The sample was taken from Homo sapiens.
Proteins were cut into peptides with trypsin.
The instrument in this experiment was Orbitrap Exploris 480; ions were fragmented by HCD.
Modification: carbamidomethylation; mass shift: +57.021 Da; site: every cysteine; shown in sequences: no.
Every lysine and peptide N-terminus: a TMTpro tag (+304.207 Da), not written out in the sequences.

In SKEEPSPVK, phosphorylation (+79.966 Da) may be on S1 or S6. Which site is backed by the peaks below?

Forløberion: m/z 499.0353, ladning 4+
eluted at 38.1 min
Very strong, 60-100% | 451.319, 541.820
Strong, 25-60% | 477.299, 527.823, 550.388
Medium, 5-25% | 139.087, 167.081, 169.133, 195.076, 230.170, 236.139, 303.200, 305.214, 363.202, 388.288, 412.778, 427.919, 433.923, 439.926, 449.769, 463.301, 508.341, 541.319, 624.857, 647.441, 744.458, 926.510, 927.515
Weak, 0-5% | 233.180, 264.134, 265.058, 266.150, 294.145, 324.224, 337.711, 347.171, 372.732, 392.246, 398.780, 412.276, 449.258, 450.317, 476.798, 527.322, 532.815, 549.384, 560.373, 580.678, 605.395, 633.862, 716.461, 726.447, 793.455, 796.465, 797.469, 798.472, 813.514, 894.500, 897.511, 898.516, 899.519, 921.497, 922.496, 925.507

The position is S6, as in SKEEPS[Phospho]PVK. Checked against b2++ at 412.778, b3++ at 477.299 and b4++ at 541.820: S6 fits, no fit for S1.

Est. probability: 0.99
Interpreted peaks:
ion	m/z
internal-PS[Phospho]	265.06
whole tag	305.21
y3++	324.22
b1	392.25
b2++	412.78
y1	451.32
b3++	477.30
b4-H2O++	532.82
b4++	541.82
y2	550.39
b6-H3PO4++	624.86
y3	647.44
y4-H3PO4	716.46
y5-H3PO4	813.51